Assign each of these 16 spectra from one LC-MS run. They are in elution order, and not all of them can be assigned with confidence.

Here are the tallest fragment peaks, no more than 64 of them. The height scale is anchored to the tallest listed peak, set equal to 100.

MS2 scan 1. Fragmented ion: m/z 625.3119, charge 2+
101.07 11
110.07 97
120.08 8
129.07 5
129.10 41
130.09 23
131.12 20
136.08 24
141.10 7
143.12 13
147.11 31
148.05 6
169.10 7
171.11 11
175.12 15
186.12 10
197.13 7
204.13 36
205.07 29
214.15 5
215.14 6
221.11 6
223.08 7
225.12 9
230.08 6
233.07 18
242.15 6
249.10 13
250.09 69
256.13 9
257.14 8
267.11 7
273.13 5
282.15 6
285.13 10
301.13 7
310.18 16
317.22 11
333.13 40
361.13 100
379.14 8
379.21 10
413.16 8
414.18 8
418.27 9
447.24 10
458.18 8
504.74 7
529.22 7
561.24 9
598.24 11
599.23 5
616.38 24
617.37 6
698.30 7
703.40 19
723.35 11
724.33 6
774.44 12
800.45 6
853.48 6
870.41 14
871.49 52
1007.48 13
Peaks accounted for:
| m/z | ion |
|---|---|
| 147.11 | y1 |
| 310.18 | y2 |
| 447.24 | y3 |
| 723.35 | y5 |
| 870.41 | y6 |
| 1007.48 | y7 |
| 242.15 | b2 |
| 379.21 | b3 |
| 129.10 | y1-H2O |
| 130.09 | y1-NH3 |
| 225.12 | b2-NH3 |
| 214.15 | a2 |
| 561.24 | int. HFFE |
| 101.07 | imm Q |
| 110.07 | imm H |
| 120.08 | imm F |
| 136.08 | imm Y |
Interpretation: IQHFFEHYK at M+1 (confident)
Calculated mass: 1247.6087 Da; Explained intensity: 33%; Species: Bordetella bronchiseptica

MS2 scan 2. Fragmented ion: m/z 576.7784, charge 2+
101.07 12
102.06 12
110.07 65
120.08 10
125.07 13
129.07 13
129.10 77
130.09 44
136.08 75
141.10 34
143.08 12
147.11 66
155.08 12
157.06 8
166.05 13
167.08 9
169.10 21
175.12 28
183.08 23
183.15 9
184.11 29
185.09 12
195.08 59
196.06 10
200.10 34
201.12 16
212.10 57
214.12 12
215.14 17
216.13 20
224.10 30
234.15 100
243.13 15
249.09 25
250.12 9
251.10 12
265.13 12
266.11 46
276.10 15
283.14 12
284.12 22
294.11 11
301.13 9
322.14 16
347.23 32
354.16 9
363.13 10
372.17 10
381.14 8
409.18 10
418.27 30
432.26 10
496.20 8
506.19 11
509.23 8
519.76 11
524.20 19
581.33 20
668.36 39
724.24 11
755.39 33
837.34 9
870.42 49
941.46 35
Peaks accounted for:
| m/z | ion |
|---|---|
| 147.11 | y1 |
| 234.15 | y2 |
| 347.23 | y3 |
| 418.27 | y4 |
| 581.33 | y5 |
| 668.36 | y6 |
| 755.39 | y7 |
| 870.42 | y8 |
| 941.46 | y9 |
| 519.76 | y10++ |
| 212.10 | b2 |
| 283.14 | b3 |
| 129.10 | y1-H2O |
| 130.09 | y1-NH3 |
| 216.13 | y2-H2O |
| 195.08 | b2-NH3 |
| 265.13 | b3-H2O |
| 266.11 | b3-NH3 |
| 381.14 | b4-NH3 |
| 184.11 | a2 |
| 141.10 | int. PA-CO |
| 169.10 | int. PA |
| 201.12 | int. IS |
| 251.10 | int. SY |
| 284.12 | int. PAN(deam) |
| 322.14 | int. SYA |
| 136.08 | imm Y |
Interpretation: NPAN(deam)SSYAISK (confident)
Calculated mass: 1151.5459 Da; Explained intensity: 64%; Species: Bordetella bronchiseptica

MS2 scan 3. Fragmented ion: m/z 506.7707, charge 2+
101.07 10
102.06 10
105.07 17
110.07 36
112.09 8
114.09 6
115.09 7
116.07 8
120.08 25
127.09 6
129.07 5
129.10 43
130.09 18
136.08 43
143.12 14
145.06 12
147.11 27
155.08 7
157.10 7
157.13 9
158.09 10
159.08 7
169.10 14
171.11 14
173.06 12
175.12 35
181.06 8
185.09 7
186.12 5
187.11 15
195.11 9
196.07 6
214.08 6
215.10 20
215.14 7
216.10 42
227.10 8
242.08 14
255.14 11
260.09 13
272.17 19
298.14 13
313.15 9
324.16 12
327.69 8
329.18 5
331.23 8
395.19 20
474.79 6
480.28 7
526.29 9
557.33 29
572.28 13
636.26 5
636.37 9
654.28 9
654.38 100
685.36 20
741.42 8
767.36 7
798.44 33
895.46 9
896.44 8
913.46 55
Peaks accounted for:
| m/z | ion |
|---|---|
| 147.11 | y1 |
| 331.23 | y3 |
| 557.33 | y5 |
| 654.38 | y6 |
| 327.69 | y6++ |
| 741.42 | y7 |
| 798.44 | y8 |
| 913.46 | y9 |
| 215.10 | b2 |
| 129.10 | y1-H2O |
| 130.09 | y1-NH3 |
| 636.37 | y6-H2O |
| 895.46 | y9-H2O |
| 896.44 | y9-NH3 |
| 187.11 | a2 |
| 242.08 | int. N(deam)GS-H2O |
| 260.09 | int. N(deam)GS |
| 298.14 | int. PEA |
| 324.16 | int. PPE |
| 395.19 | int. PPEA |
| 102.06 | imm E |
Interpretation: VN(deam)GSPPEAIK (confident)
Calculated mass: 1011.5237 Da; Explained intensity: 47%; Species: Bordetella bronchiseptica

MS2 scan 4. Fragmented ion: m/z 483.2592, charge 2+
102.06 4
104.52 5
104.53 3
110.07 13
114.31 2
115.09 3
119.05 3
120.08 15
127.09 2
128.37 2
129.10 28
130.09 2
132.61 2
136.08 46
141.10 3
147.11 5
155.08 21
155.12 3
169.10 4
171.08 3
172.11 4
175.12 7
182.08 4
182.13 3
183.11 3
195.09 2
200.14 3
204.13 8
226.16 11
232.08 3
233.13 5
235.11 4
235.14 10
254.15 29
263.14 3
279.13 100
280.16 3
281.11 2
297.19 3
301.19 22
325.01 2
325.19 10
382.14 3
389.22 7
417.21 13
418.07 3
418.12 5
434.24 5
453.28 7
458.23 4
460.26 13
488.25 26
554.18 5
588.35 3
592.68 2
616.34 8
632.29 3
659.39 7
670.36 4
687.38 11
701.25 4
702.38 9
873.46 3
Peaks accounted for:
| m/z | ion |
|---|---|
| 182.08 | y1 |
| 279.13 | y2 |
| 200.14 | b2 |
| 297.19 | b3 |
| 453.28 | b5 |
| 616.34 | b6 |
| 687.38 | b7 |
| 182.13 | b2-H2O |
| 183.11 | b2-NH3 |
| 280.16 | b3-NH3 |
| 169.10 | b4-NH3++ |
| 670.36 | b7-NH3 |
| 588.35 | a6 |
| 659.39 | a7 |
| 254.15 | int. PGV |
| 325.19 | int. APGV |
| 417.21 | int. PGVY |
| 488.25 | int. PGVYA |
| 136.08 | imm Y |
Interpretation: KAPGVYAPY (confident)
Calculated mass: 964.5018 Da; Explained intensity: 52%; Species: Bordetella bronchiseptica

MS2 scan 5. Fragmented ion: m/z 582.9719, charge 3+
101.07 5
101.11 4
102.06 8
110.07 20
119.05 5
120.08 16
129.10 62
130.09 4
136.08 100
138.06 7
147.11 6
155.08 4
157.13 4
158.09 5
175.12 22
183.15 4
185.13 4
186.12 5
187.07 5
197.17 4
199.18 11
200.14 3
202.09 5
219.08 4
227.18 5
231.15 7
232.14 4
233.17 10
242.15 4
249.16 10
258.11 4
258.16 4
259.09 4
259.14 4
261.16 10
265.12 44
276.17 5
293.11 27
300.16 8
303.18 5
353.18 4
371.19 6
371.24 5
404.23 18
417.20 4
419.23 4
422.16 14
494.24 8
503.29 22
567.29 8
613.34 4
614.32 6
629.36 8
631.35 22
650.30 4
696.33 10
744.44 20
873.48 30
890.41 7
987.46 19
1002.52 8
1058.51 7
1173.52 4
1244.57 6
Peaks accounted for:
| m/z | ion |
|---|---|
| 175.12 | y1 |
| 567.29 | y4 |
| 696.33 | y5 |
| 417.20 | y6++ |
| 890.41 | y7 |
| 987.46 | y8 |
| 494.24 | y8++ |
| 1058.51 | y9 |
| 1173.52 | y10 |
| 1244.57 | y11 |
| 276.17 | b2 |
| 158.09 | y1-NH3 |
| 258.16 | b2-H2O |
| 259.14 | b2-NH3 |
| 371.24 | b3-H2O |
| 186.12 | b3-H2O++ |
| 101.11 | a1 |
| 258.11 | int. ADA |
| 300.16 | int. IAD |
| 371.19 | int. IADA |
| 101.07 | imm Q |
| 102.06 | imm E |
| 110.07 | imm H |
| 120.08 | imm F |
| 136.08 | imm Y |
Interpretation: KFIIADAPGHEQYTR at M+1 (confident)
Calculated mass: 1744.8897 Da; Explained intensity: 41%; Species: Bordetella bronchiseptica

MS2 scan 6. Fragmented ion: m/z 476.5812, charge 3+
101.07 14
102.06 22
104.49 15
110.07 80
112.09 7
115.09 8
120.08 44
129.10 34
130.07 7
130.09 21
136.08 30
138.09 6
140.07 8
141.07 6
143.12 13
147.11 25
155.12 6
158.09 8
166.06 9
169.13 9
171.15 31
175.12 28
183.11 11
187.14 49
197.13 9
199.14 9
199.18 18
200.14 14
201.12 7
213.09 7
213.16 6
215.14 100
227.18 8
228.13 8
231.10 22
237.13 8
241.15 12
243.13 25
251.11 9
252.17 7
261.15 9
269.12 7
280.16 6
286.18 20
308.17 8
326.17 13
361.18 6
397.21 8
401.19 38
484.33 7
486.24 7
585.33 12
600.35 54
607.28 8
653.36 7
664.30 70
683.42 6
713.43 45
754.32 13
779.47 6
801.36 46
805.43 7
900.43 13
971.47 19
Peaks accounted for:
| m/z | ion |
|---|---|
| 231.10 | y2 |
| 607.28 | y5 |
| 664.30 | y6 |
| 801.36 | y7 |
| 401.19 | y7++ |
| 900.43 | y8 |
| 971.47 | y9 |
| 486.24 | y9++ |
| 243.13 | b2 |
| 213.09 | y2-H2O |
| 326.17 | b3-H2O |
| 215.14 | a2 |
| 286.18 | int. TIA |
| 102.06 | imm E |
| 110.07 | imm H |
| 112.09 | imm R-NH3 |
| 136.08 | imm Y |
Interpretation: LETIAVHGGYRPD (confident)
Calculated mass: 1426.7205 Da; Explained intensity: 44%; Species: Bordetella bronchiseptica

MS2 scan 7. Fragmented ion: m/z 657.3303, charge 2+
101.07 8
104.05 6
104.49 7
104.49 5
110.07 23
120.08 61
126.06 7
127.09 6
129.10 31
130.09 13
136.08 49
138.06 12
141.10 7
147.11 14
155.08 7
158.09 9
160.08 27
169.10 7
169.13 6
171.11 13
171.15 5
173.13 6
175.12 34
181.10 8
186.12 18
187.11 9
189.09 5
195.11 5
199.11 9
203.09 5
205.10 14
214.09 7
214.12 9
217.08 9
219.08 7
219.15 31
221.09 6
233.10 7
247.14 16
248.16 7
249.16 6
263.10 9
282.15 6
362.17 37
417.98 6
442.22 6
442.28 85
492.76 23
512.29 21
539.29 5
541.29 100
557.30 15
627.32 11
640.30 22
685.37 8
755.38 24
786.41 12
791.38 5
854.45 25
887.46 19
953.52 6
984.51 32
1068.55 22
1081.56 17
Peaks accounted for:
| m/z | ion |
|---|---|
| 175.12 | y1 |
| 442.28 | y4 |
| 557.30 | y5 |
| 685.37 | y6 |
| 786.41 | y7 |
| 887.46 | y8 |
| 984.51 | y9 |
| 492.76 | y9++ |
| 1081.56 | y10 |
| 541.29 | y10++ |
| 233.10 | b2 |
| 158.09 | y1-NH3 |
| 205.10 | a2 |
| 640.30 | int. PPTTQN(deam) |
| 101.07 | imm Q |
| 104.05 | imm M |
Interpretation: MTPPTTQN(deam)GPLR (confident)
Calculated mass: 1312.6445 Da; Explained intensity: 39%; Species: Bordetella bronchiseptica

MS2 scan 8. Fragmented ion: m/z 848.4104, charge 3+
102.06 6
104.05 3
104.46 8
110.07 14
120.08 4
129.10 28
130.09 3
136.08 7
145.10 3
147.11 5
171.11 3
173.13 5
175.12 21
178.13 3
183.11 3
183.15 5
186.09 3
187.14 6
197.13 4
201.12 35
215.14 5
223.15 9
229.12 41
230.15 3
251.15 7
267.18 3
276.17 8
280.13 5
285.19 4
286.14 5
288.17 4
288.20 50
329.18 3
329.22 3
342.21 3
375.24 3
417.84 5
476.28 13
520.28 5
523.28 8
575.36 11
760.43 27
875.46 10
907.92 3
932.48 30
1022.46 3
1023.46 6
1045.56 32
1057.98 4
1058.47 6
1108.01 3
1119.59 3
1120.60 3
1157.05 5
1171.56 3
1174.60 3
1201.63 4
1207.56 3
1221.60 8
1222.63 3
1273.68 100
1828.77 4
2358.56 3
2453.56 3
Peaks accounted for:
| m/z | ion |
|---|---|
| 175.12 | y1 |
| 288.20 | y2 |
| 907.92 | y17++ |
| 1022.46 | y20++ |
| 1057.98 | y21++ |
| 1157.05 | y23++ |
| 1207.56 | y24++ |
| 230.15 | b2 |
| 329.22 | b3 |
| 104.05 | imm M |
| 136.08 | imm Y |
| 1058.47 | y21++ isotope |
Interpretation: KTVVAGGDGAYTATSDRDMVSGDIR at M+1 (probable)
Calculated mass: 2541.2129 Da; Explained intensity: 17%; Species: Bordetella bronchiseptica

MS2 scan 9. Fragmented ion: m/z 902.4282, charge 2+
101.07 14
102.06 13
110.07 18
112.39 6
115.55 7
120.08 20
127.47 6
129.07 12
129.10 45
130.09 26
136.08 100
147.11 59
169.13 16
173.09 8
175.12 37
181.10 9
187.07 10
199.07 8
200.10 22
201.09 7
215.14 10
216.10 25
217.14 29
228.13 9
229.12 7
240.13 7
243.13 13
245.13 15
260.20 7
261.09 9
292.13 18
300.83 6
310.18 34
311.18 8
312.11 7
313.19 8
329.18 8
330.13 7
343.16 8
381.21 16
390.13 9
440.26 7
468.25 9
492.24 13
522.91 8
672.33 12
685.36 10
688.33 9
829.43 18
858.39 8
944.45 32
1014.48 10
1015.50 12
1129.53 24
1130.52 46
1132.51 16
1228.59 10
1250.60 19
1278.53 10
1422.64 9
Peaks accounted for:
| m/z | ion |
|---|---|
| 147.11 | y1 |
| 310.18 | y2 |
| 381.21 | y3 |
| 672.33 | y5 |
| 858.39 | y7 |
| 829.43 | b7 |
| 944.45 | b8 |
| 1130.52 | b10 |
| 129.10 | y1-H2O |
| 130.09 | y1-NH3 |
| 492.24 | y4-NH3 |
| 330.13 | int. EEA |
| 343.16 | int. AVDG |
| 390.13 | int. MEE |
| 101.07 | imm Q |
| 102.06 | imm E |
| 136.08 | imm Y |
Interpretation: RIMEEAVDGEYQAYK at M+2 (probable)
Calculated mass: 1800.8352 Da; Explained intensity: 47%; Species: Bordetella bronchiseptica

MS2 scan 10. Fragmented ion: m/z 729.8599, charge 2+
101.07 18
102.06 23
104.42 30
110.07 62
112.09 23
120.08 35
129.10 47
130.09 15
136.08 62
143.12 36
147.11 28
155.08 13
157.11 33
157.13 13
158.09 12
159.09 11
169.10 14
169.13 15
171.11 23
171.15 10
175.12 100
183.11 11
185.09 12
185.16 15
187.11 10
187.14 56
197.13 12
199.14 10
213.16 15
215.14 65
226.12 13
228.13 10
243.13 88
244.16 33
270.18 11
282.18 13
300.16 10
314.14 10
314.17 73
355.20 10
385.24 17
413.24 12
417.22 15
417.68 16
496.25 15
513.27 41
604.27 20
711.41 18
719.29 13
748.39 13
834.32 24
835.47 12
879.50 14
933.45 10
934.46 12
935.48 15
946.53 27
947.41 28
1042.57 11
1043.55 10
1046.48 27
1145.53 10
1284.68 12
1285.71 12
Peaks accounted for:
| m/z | ion |
|---|---|
| 147.11 | y1 |
| 244.16 | y2 |
| 604.27 | y5 |
| 719.29 | y6 |
| 834.32 | y7 |
| 947.41 | y8 |
| 1046.48 | y9 |
| 243.13 | b2 |
| 314.17 | b3 |
| 413.24 | b4 |
| 129.10 | y1-H2O |
| 130.09 | y1-NH3 |
| 215.14 | a2 |
| 385.24 | a4 |
| 270.18 | int. AVV |
| 300.16 | int. EAV |
| 102.06 | imm E |
Interpretation: LEAVVIDDGC(cam)E(me)PK (possible); else LEAVVIDD(me)GC(cam)EPK (unlikely)
The fragments leave the site open.

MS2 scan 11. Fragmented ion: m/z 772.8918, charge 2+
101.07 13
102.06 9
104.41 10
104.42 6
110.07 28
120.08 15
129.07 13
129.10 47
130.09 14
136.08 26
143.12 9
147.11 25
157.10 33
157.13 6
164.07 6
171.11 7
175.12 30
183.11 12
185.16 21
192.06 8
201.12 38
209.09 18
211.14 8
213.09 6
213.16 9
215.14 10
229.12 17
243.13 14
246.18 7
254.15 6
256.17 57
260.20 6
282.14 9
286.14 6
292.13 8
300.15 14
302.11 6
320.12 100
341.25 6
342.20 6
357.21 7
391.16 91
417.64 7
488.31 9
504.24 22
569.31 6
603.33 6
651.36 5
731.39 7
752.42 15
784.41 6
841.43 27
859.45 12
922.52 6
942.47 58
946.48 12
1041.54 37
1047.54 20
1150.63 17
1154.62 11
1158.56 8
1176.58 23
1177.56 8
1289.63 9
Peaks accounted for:
| m/z | ion |
|---|---|
| 175.12 | y1 |
| 569.31 | y5 |
| 841.43 | y8 |
| 942.47 | y9 |
| 1041.54 | y10 |
| 1154.62 | y11 |
| 192.06 | b1 |
| 320.12 | b2 |
| 391.16 | b3 |
| 504.24 | b4 |
| 302.11 | b2-H2O |
| 164.07 | a1 |
| 292.13 | a2 |
| 183.11 | int. VT-H2O |
| 185.16 | int. LV-CO |
| 201.12 | int. VT |
| 213.16 | int. LV |
| 101.07 | imm Q |
| 110.07 | imm H |
| 136.08 | imm Y |
Interpretation: (fo)-YQALVTGQSGTVHR (probable)
Calculated mass: 1543.7743 Da; Explained intensity: 50%; Species: Bordetella bronchiseptica

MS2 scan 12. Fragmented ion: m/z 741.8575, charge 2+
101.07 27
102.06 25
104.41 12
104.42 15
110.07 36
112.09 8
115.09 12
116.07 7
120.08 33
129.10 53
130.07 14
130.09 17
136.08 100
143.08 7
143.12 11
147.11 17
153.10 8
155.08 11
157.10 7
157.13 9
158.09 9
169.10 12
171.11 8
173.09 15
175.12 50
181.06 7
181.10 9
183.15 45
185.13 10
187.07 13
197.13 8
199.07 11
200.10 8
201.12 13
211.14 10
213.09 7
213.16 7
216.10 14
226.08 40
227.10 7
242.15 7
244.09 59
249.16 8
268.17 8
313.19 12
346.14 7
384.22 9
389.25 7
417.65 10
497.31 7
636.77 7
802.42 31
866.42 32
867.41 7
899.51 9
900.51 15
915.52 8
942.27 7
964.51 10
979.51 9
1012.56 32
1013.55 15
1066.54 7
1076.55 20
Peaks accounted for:
| m/z | ion |
|---|---|
| 175.12 | y1 |
| 389.25 | y3 |
| 866.42 | y7 |
| 979.51 | y8 |
| 1076.55 | y9 |
| 244.09 | b2 |
| 158.09 | y1-NH3 |
| 802.42 | y7-CH4SO |
| 1012.56 | y9-CH4SO |
| 226.08 | b2-H2O |
| 102.06 | a1 |
| 216.10 | a2 |
| 268.17 | int. PIG |
| 112.09 | imm R-NH3 |
| 136.08 | imm Y |
Interpretation: ENYPIGC(pam)M(ox)VTLR (likely)

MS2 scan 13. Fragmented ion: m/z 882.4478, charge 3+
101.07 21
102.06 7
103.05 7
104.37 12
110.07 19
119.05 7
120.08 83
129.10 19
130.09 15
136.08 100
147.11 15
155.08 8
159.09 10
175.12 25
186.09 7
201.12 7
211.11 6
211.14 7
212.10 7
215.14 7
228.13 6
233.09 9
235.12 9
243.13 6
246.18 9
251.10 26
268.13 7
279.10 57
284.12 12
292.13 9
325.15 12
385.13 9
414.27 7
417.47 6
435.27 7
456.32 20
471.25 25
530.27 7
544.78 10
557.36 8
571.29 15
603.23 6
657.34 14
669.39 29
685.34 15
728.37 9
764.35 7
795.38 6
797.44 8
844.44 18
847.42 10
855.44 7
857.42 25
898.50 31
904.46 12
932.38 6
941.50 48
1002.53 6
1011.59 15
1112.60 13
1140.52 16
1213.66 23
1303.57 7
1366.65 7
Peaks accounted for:
| m/z | ion |
|---|---|
| 175.12 | y1 |
| 435.27 | y3 |
| 669.39 | y5 |
| 797.44 | y6 |
| 898.50 | y7 |
| 1011.59 | y8 |
| 1112.60 | y9 |
| 1213.66 | y10 |
| 201.12 | b2 |
| 657.34 | b6 |
| 728.37 | b7 |
| 857.42 | b8 |
| 1140.52 | b11 |
| 155.08 | int. PG |
| 215.14 | int. TI |
| 233.09 | int. SY-H2O |
| 235.12 | int. PH |
| 251.10 | int. SY |
| 284.12 | int. EPG |
| 292.13 | int. YQ |
| 101.07 | imm Q |
| 102.06 | imm E |
| 110.07 | imm H |
| 120.08 | imm F |
| 136.08 | imm Y |
Interpretation: LSYGHVAEPGEYQTTITQPHLFR at M+1 (confident)
Calculated mass: 2643.3082 Da; Explained intensity: 53%; Species: Bordetella bronchiseptica

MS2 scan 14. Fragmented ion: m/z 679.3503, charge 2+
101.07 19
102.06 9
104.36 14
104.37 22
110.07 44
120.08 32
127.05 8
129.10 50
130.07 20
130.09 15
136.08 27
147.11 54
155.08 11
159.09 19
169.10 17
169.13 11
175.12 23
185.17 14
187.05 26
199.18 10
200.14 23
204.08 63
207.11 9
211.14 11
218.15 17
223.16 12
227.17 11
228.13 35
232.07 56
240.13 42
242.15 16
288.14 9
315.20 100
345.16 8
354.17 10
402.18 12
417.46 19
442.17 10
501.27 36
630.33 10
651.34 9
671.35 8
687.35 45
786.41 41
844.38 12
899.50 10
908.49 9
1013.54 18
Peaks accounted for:
| m/z | ion |
|---|---|
| 147.11 | y1 |
| 218.15 | y2 |
| 315.20 | y3 |
| 501.27 | y5 |
| 687.35 | y6 |
| 786.41 | y7 |
| 899.50 | y8 |
| 1013.54 | y9 |
| 232.07 | b2 |
| 345.16 | b3 |
| 671.35 | b6 |
| 129.10 | y1-H2O |
| 130.09 | y1-NH3 |
| 200.14 | y2-H2O |
| 442.17 | b4-NH3 |
| 204.08 | a2 |
| 169.10 | int. PA |
| 228.13 | int. LN |
| 288.14 | int. C(pam)L |
| 402.18 | int. C(pam)LN |
| 102.06 | imm E |
| 159.09 | imm W |
Interpretation: GC(pam)LNIVWGEPAK (likely)

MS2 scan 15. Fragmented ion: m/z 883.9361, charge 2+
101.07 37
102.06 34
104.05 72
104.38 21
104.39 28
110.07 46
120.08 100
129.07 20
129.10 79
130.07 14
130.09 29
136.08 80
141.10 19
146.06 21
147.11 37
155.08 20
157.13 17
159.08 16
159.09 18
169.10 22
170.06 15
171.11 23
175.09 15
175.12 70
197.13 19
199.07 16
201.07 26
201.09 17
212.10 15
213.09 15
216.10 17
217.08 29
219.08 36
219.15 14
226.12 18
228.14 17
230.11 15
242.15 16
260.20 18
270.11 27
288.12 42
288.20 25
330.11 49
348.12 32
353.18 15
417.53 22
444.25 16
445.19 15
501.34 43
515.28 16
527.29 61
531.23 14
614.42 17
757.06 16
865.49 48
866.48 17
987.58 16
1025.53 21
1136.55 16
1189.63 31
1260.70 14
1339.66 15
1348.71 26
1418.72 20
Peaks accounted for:
| m/z | ion |
|---|---|
| 175.12 | y1 |
| 527.29 | y5 |
| 865.49 | y8 |
| 1025.53 | y9 |
| 1339.66 | y11 |
| 171.11 | b2 |
| 242.15 | b3 |
| 1136.55 | y10-NH3 |
| 101.07 | imm Q |
| 159.09 | imm W |
Interpretation: GLAGQ(deam)WQC(cam)PQLPASPR (likely); else GLAGQWQC(cam)PQLPASPR at M+1 (unlikely)
The extra dalton could be deamidation or an isotope peak.

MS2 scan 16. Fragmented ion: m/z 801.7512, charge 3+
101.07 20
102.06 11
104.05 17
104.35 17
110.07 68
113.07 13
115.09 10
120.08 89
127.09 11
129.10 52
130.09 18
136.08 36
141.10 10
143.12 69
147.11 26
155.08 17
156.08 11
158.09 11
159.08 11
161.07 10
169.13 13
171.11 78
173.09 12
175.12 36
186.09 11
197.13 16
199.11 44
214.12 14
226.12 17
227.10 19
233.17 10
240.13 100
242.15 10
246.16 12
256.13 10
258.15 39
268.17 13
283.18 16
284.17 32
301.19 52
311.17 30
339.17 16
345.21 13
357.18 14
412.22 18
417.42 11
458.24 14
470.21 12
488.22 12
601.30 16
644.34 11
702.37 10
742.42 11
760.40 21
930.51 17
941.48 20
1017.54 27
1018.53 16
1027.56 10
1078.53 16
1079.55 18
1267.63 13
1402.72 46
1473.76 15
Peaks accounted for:
| m/z | ion |
|---|---|
| 147.11 | y1 |
| 284.17 | y2 |
| 941.48 | y8 |
| 1078.53 | y9 |
| 1402.72 | y12 |
| 1473.76 | y13 |
| 171.11 | b2 |
| 258.15 | b3 |
| 129.10 | y1-H2O |
| 130.09 | y1-NH3 |
| 644.34 | y11-H2O++ |
| 240.13 | b3-H2O |
| 311.17 | b4-H2O |
| 1079.55 | b12-H2O |
| 143.12 | a2 |
| 159.08 | int. SA |
| 199.11 | int. PT |
| 226.12 | int. PQ |
| 256.13 | int. SAP |
| 357.18 | int. SAPT |
| 488.22 | int. WTEA |
| 601.30 | int. PTGTMI |
| 101.07 | imm Q |
| 102.06 | imm E |
| 104.05 | imm M |
| 110.07 | imm H |
Interpretation: GLSAPTGTMIAPQVHGWTEALHK at M+1 (probable)
Calculated mass: 2401.2212 Da; Explained intensity: 54%; Species: Bordetella bronchiseptica

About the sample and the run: The sample originates from Bordetella bronchiseptica. Sample conditions: material: cells; medium: Stainer-Scholte medium. Cleaved with trypsin. Run on Q Exactive.